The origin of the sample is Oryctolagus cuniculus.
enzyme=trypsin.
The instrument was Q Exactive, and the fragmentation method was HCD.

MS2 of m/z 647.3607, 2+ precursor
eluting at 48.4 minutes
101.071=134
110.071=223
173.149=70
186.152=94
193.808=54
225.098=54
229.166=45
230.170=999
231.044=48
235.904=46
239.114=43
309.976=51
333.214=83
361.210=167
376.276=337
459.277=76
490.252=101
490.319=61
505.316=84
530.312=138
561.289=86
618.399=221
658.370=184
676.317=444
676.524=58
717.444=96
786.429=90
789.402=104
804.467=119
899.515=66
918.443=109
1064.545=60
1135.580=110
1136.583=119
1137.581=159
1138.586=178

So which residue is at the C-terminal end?
Lysine, i.e. K.

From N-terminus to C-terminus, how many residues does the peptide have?
Residue count: 7.

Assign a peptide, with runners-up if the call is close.
#1 [TMT6plex]-MEADLEK[TMT6plex]	0.99

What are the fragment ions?
ion	m/z
intact tag	230.170
a(1)	333.214
b(1)	361.210
y(1)	376.276
b(2)	490.252
y(2)	505.316
b(3)	561.289
y(3)	618.399
b(4)	676.317
b(5)	789.402
y(5)	804.467
b(6)	918.443